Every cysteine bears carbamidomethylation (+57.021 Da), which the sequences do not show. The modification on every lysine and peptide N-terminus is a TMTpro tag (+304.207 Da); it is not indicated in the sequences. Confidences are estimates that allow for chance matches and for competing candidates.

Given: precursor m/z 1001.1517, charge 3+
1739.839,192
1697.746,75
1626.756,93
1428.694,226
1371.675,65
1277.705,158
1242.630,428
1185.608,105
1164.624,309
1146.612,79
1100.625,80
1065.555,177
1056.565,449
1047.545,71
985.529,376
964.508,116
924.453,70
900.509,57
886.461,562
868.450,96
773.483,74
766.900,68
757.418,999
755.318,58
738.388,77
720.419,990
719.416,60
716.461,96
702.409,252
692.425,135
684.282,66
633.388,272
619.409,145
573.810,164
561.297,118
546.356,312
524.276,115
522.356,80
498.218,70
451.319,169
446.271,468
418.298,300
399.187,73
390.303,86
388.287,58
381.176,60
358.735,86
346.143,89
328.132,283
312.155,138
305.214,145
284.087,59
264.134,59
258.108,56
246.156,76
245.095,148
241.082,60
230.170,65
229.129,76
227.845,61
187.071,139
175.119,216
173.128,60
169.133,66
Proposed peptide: IQSSPM[+15.9949]TVIS[+79.9663]EGEGEAVEPVDSIAR, near certain, 99%
Chemical formula: C117[13C]7H207N30[15N]2O49PS
Precursor error: +0.3 ppm
Share of listed intensity explained: 82%
Bonds covered: 20 of 24
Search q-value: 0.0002
Species: Homo sapiens
Observed mass: 3000.433 Da
Order taken from the database: P5-M6, S10-E11, P19-V20, S22-I23
Explained peaks: 175.119 = y1, 187.071 = EG internal, 229.129 = y2-NH3, 245.095 = PM[+15.9949] internal, 246.156 = y2, 258.108 = GEA internal, 305.214 = intact tag, 312.155 = PVD internal, 328.132 = PM[+15.9949]T-H2O internal, 346.143 = PM[+15.9949]T internal, 390.303 = a1, 399.187 = PVDS internal, 418.298 = b1, 446.271 = y4, 546.356 = b2, 561.297 = y5, 633.388 = b3, 692.425 = a4, 702.409 = b4-H2O, 720.419 = b4, 757.418 = y7, 868.450 = y8-H2O, 886.461 = y8, 900.509 = b6-CH4SO, 964.508 = b6, 985.529 = y9, 1047.545 = b7-H2O, 1056.565 = y10, 1065.555 = b7, 1100.625 = b8-CH4SO, 1146.612 = b8-H2O, 1164.624 = b8, 1185.608 = y11, 1242.630 = y12, 1277.705 = b9, 1371.675 = y13, 1428.694 = y14, 1626.756 = y16-H3PO4, 1739.839 = y17-H3PO4

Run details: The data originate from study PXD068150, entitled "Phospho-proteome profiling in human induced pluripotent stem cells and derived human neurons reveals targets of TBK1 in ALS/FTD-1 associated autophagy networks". Sample organism: Homo sapiens. Sample details: method: TMTpro 18-plex, Orbitrap HCD MS2. Proteins were subjected to digestion with trypsin. Tandem mass spectra were obtained by HCD.